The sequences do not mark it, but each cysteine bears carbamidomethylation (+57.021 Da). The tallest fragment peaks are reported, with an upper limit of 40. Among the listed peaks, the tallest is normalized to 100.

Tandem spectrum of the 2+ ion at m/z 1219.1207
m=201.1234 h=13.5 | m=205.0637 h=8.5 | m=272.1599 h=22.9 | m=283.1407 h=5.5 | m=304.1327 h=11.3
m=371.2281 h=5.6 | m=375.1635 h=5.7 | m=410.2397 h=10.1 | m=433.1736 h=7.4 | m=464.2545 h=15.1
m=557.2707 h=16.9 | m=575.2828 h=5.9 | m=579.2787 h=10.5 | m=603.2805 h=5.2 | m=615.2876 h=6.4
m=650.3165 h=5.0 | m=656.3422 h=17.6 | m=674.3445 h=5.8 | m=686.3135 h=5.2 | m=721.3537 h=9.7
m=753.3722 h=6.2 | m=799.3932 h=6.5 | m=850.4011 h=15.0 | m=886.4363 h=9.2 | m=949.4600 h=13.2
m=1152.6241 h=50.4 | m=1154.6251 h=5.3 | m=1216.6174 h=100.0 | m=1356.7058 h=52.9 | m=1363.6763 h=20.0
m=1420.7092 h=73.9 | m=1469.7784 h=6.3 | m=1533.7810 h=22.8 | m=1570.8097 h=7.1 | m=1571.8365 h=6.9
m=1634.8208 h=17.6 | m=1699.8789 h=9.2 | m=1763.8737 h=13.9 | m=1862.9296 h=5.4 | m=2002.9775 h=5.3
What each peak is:
- 201.1234: b(2)+
- 205.0637: GM(ox) internal
- 272.1599: b(3)+
- 304.1327: VGM(ox) internal
- 371.2281: b(4)+
- 410.2397: b(5)-H2O+
- 433.1736: GM(ox)VE internal
- 464.2545: y(4)+
- 557.2707: b(6)-H2O+
- 575.2828: b(6)+
- 579.2787: y(5)+
- 650.3165: y(6)+
- 656.3422: b(7)-H2O+
- 674.3445: b(7)+
- 721.3537: y(7)+
- 850.4011: y(8)+
- 886.4363: b(9)-H2O+
- 949.4600: y(9)+
- 1152.6241: y(12)-CH4SO+
- 1216.6174: y(12)+
- 1356.7058: y(14)-CH4SO+
- 1363.6763: y(13)+
- 1420.7092: y(14)+
- 1533.7810: y(15)+
- 1634.8208: y(16)+
- 1699.8789: y(17)-CH4SO+
- 1763.8737: y(17)+
- 1862.9296: y(18)+
Top hit: SIAVGM(ox)VETLGFPAVVEAADAM(ox)VK
Match probability: 0.99
Molecular formula: C107H177N25O35S2
Theoretical neutral mass: 2436.2280 Da
Error: -0.5 ppm
Cleavages seen: 16 of 23
Source protein: Carboxysome shell protein CcmK (ccmK, O30709)
Location: 2-25
Residues whose order the peaks leave open: S1-I2, G5-M6, P13-V15, A21-K24

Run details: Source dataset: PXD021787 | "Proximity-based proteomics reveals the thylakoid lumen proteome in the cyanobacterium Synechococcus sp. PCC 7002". Organisms in this study: Synechococcus sp. and Picosynechococcus sp. PCC 7002. Sample details: strain: PCC 7002; material: cells; medium: A+ medium, 37 °C, continuous light; treatment: biotin-phenol 2.5 mM 30 min then H2O2 10 mM 1 min (APEX2 labelling); extract: streptavidin enrichment of biotinylated proteins, on-bead trypsin digest. Digestion: trypsin. Measurements were performed with Q Exactive HF-X as the instrument. Note that fragments of known charge are reported as if singly charged.